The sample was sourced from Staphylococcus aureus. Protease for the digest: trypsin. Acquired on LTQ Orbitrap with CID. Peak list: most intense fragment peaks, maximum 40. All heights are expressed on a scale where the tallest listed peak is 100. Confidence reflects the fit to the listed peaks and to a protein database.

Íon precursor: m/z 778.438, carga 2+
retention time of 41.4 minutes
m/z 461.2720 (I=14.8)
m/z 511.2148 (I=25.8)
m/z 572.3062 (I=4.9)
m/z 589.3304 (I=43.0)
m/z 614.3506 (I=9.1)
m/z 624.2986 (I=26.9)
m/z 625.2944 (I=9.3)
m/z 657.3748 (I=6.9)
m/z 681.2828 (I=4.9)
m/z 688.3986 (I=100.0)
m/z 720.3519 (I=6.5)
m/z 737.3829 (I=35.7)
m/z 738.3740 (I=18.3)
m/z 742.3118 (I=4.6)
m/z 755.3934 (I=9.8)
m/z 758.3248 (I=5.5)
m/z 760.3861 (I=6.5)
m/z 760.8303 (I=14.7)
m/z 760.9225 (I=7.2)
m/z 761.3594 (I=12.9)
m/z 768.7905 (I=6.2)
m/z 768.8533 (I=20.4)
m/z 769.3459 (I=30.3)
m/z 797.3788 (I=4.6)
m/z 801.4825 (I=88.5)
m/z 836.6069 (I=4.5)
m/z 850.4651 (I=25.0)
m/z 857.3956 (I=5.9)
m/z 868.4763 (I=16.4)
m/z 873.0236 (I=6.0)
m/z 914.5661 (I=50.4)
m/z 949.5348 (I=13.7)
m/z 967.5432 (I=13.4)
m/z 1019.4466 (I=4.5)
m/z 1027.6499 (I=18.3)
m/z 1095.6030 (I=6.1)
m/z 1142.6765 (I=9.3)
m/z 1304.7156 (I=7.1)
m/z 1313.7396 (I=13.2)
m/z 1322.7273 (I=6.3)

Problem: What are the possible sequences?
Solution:
  EIGNDLLIVQNLSK | very strong

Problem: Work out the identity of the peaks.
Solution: [(461.2720, "y4"), (511.2148, "b5-H2O"), (572.3062, "y5-NH3"), (589.3304, "y5"), (624.2986, "b6-H2O"), (657.3748, "y12++"), (688.3986, "y6"), (737.3829, "b7-H2O"), (755.3934, "b7"), (801.4825, "y7"), (850.4651, "b8-H2O"), (868.4763, "b8"), (914.5661, "y8"), (949.5348, "b9-H2O"), (967.5432, "b9"), (1027.6499, "y9"), (1095.6030, "b10"), (1142.6765, "y10"), (1304.7156, "b12-H2O"), (1313.7396, "y12"), (1322.7273, "b12")]

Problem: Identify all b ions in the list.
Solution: b7, b8, b9, b10 and b12.